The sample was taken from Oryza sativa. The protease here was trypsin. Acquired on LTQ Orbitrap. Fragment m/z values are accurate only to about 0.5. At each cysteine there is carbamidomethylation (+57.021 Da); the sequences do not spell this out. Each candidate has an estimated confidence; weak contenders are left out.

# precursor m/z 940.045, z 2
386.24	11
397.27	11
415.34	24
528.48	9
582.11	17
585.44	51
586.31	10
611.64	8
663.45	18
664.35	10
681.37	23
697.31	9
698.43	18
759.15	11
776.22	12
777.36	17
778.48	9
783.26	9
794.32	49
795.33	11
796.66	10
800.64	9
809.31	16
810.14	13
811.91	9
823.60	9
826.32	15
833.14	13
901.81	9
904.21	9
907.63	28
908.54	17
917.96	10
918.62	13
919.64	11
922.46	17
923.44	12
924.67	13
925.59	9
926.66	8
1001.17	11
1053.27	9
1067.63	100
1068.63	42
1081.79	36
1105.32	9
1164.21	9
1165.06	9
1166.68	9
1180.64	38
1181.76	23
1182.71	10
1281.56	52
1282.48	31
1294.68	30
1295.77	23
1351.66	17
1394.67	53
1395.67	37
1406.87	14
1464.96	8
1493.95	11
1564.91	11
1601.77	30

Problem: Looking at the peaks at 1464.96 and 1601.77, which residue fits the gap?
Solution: Gap: 136.81 | Match: histidine (H) | Residue mass: 137.06

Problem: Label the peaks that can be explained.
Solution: 415.34 -> y3+, 528.48 -> y4+, 585.44 -> y5+, 698.43 -> y6+, 826.32 -> y7+, 1067.63 -> y9+, 1180.64 -> y10+, 1281.56 -> y11+, 1394.67 -> y12+, 1493.95 -> y13+, 1564.91 -> y14+, 783.26 -> y14++, 386.24 -> b4+, 1294.68 -> b12+, 1351.66 -> b13+, 1464.96 -> b14+, 1601.77 -> b15+, 397.27 -> y3-H2O+, 809.31 -> y7-NH3+, 794.32 -> b8-H2O+, 907.63 -> b9-H2O+, 681.37 -> b7-H2O+ or y6-NH3+, 586.31 -> y5+ 13C, 795.33 -> b8-H2O+ 13C, 1068.63 -> y9+ 13C, 1282.48 -> y11+ 13C, 1295.77 -> b12+ 13C, 1395.67 -> y12+ 13C

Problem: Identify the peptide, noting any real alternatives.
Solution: TNVAVLTILQQIGLHMK (confidence 99%)

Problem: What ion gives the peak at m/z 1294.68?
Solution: m/z 1294.68 is assigned as b12+, that is, the first 12 residues (TNVAVLTILQQI), charge 1+.

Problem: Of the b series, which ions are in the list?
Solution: b4, b12, b13, b14 and b15.